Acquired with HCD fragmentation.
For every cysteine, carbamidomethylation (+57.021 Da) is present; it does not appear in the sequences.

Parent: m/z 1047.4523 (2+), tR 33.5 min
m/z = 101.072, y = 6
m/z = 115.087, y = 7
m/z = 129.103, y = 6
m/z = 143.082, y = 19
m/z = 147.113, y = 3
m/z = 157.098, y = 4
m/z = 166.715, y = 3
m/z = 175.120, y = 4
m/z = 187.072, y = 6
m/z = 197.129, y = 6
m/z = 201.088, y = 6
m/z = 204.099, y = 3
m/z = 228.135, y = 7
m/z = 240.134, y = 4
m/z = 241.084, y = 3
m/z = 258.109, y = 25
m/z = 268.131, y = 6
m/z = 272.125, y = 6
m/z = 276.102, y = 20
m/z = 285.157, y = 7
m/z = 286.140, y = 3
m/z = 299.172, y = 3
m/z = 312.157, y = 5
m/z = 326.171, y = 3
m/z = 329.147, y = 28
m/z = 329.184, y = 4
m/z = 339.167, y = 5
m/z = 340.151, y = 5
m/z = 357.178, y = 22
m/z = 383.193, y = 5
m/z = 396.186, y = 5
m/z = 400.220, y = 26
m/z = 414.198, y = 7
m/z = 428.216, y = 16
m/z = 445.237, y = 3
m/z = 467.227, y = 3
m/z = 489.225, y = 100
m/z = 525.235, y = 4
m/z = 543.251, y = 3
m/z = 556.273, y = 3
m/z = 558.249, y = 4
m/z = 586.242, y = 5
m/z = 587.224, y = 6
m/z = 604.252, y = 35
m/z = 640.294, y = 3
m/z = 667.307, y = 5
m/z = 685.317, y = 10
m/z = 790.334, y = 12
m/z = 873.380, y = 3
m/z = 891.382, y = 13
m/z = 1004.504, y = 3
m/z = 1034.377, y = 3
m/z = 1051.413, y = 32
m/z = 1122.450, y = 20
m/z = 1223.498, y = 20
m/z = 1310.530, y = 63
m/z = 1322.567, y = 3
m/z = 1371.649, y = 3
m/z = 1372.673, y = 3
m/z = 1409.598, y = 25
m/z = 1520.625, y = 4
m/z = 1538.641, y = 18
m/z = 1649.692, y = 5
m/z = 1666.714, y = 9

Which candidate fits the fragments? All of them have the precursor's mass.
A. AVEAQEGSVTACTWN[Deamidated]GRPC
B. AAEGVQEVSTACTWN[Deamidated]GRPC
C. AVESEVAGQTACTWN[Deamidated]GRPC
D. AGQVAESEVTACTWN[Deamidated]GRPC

B, peptide AAEGVQEVSTACTWN[Deamidated]GRPC.

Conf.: 90%
Annotated peaks:
* 101.072 = Imm-Q
* 115.087 = a2
* 129.103 = int GV-CO
* 143.082 = b2
* 157.098 = int GV
* 187.072 = int EG
* 201.088 = int AE
* 228.135 = int VQ
* 258.109 = int QE
* 268.131 = int EGV-H2O
* 272.125 = b3
* 276.102 = y2
* 285.157 = int GVQ
* 286.140 = int EGV
* 329.147 = b4
* 339.167 = int VQE-H2O
* 357.178 = int VQE
* 400.220 = a5
* 414.198 = int EGVQ
* 428.216 = b5
* 489.225 = y4
* 556.273 = b6
* 587.224 = y5-NH3
* 604.252 = y5
* 667.307 = b7-H2O
* 685.317 = b7
* 790.334 = y6
* 891.382 = y7
* 1034.377 = y8-NH3
* 1051.413 = y8
* 1122.450 = y9
* 1223.498 = y10
* 1310.530 = y11
* 1409.598 = y12
* 1520.625 = y13-H2O
* 1538.641 = y13
* 1666.714 = y14